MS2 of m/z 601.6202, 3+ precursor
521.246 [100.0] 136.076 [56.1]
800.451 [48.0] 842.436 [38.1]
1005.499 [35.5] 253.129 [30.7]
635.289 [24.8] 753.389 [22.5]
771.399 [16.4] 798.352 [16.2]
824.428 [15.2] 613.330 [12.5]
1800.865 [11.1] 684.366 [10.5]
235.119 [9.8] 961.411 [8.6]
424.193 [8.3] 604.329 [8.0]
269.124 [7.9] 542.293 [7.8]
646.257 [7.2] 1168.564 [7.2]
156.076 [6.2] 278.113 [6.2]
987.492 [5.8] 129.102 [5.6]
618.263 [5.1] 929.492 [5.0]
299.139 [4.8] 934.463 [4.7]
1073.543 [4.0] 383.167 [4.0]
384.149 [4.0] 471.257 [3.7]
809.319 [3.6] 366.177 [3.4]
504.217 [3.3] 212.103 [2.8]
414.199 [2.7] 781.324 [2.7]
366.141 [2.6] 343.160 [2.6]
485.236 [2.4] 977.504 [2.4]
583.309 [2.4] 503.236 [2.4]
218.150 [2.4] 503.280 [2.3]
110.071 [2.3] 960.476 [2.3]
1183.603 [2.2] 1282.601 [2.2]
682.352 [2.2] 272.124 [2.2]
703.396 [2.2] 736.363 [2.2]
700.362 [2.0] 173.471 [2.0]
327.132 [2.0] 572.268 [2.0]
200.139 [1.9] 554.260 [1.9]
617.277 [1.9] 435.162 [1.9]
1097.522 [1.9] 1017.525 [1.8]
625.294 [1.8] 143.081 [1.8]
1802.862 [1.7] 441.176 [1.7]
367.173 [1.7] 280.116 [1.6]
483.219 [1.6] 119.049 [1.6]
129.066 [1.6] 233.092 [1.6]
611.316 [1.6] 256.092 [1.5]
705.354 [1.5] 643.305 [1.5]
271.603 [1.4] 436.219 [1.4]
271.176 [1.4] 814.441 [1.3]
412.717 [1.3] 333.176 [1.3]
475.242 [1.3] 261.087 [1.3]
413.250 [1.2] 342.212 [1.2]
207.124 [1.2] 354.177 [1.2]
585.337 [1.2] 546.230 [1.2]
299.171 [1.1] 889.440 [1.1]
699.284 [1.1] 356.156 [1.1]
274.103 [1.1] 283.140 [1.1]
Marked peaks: 110.071: Imm-H | 136.076: Imm-Y | 143.081: internal-AA | 156.076: y1 | 200.139: b2 | 212.103: internal-NP | 235.119: y2-18 | 253.129: y2 | 269.124: internal-NPG | 271.176: b3 | 272.124: internal-AAE | 278.113: internal-YN | 299.139: internal-YY-28 | 327.132: internal-YY | 342.212: b4 | 343.160: internal-AAEA | 366.177: internal-PGNP | 367.173: y3 | 383.167: internal-NPGN | 412.717: b10-18^2 | 424.193: y4 | 441.176: internal-YYN | 471.257: b5 | 504.217: y5-17 | 521.246: y5 | 542.293: b6 | 585.337: a7 | 613.330: b7 | 618.263: y6-17 | 635.289: y6 | 684.366: b8 | 753.389: b9-18 | 771.399: b9 | 781.324: y7-17 | 798.352: y7 | 814.441: a10 | 824.428: b10-18 | 842.436: b10 | 961.411: y8 | 977.504: a11 | 987.492: b11-18 | 1005.499: b11 | 1168.564: b12 | 1282.601: b13
Rank 1: AKAAEAAASAYYNPGNPH (confidence 0.99)
Theoretical neutral mass: 1801.8384 Da
Precursor error: +0.2 ppm
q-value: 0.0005
Protein's organism: Homo sapiens
Observed mass: 1801.839 Da

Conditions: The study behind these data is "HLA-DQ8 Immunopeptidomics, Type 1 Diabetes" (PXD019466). Taxonomy: Homo sapiens. Sample conditions: material: B lymphoblastoid cells (EBV-transformed), HLA-DQ8 immunopurified peptides; extract: anti-HLA-DQ immunoaffinity, acid elution. Digestion: none; peptides measured without protease treatment. Spectrometer: Orbitrap Fusion.